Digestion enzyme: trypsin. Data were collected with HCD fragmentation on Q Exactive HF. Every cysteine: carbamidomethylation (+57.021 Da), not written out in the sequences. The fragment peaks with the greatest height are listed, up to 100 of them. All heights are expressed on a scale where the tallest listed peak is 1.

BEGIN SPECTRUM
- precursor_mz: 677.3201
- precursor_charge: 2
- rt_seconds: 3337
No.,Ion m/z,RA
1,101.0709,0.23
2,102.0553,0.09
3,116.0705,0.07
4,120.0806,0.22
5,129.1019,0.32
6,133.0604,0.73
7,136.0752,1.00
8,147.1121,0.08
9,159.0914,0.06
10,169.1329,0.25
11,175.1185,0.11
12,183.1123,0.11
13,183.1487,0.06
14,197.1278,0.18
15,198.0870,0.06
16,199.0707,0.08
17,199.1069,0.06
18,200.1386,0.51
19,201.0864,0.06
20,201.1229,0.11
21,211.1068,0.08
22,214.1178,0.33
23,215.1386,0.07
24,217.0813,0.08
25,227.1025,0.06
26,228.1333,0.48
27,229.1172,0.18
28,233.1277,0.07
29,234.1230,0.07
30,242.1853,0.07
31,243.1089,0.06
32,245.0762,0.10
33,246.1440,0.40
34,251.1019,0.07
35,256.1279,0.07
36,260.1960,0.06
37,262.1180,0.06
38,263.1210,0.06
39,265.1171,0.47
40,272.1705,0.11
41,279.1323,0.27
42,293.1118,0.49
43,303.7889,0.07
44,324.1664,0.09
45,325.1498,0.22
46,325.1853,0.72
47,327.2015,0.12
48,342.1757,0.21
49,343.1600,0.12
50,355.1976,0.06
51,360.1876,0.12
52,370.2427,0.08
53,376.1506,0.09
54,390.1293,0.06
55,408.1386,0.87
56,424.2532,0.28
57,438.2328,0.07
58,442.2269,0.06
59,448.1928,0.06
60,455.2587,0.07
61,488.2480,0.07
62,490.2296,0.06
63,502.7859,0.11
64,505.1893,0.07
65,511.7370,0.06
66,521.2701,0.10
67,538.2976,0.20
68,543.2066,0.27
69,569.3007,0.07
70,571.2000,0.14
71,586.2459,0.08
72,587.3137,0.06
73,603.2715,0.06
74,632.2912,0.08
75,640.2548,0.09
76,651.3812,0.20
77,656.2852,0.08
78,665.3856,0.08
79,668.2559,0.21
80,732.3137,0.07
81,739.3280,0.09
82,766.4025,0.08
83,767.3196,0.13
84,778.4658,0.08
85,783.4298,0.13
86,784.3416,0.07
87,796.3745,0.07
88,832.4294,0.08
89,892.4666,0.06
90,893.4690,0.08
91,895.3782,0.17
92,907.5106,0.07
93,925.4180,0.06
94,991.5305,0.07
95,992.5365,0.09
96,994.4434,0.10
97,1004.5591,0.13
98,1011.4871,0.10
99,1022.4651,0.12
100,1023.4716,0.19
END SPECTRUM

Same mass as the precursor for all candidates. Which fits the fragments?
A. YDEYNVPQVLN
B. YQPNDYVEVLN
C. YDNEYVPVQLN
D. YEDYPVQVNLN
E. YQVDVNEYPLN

Option D.

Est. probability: 0.99
Ion assignments:
ion	m/z
imm. Q	101.0709
imm. E	102.0553
y1	133.0604
imm. Y	136.0752
y2-H2O	228.1333
y2-NH3	229.1172
y2	246.1440
a2	265.1171
b2	293.1118
internal-PVQ	325.1853
internal-VQV	327.2015
y3-H2O	342.1757
y3-NH3	343.1600
y3	360.1876
internal-DYP	376.1506
b3-H2O	390.1293
b3	408.1386
internal-PVQV	424.2532
y4-NH3	442.2269
internal-QVNL	455.2587
internal-YPVQ	488.2480
internal-EDYP	505.1893
internal-PVQVN	538.2976
a4	543.2066
b4	571.2000
y5	587.3137
a5	640.2548
internal-PVQVNL	651.3812
b5	668.2559
a6	739.3280
y7-NH3	766.4025
b6	767.3196
y7	783.4298
b7	895.3782
b8	994.4434